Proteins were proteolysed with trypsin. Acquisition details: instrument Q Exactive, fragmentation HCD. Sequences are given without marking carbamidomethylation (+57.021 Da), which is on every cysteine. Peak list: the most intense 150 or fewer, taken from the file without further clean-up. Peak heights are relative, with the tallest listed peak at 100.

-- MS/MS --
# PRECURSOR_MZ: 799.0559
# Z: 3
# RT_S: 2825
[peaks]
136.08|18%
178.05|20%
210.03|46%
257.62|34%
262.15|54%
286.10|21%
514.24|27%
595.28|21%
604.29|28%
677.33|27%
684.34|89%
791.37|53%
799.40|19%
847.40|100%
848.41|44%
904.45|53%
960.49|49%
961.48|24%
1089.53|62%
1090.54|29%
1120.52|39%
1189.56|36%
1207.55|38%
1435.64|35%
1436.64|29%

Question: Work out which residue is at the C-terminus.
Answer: Arginine, i.e. R.

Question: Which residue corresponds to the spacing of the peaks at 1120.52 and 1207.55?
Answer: For a gap of 87.03, the match is serine (S), with residue mass 87.03.

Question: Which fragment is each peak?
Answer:
- y(2), 262.15
- y(4), 514.24
- y(4)^2+, 257.62
- y(6), 684.34
- y(7), 847.40
- y(8), 960.49
- y(9), 1089.53
- b(5), 677.33
- b(6), 791.37
- b(7), 904.45
- b(9), 1120.52
- b(10), 1207.55
- b(10)^2+, 604.29
- b(10)-18, 1189.56
- b(10)-18^2+, 595.28
- imm(Y), 136.08
- y(7) isotope, 848.41

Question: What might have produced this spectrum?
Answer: RLEYDNLTDSVEIYGIHDSR [0.99]

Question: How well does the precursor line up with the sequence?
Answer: Theory gives m/z 799.0557; the error is then +0.3 ppm.

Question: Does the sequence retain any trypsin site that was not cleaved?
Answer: n = 1; after R1.

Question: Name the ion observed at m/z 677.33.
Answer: m/z 677.33 corresponds to b(5), i.e. the first 5 residues (RLEYD), charge 1+.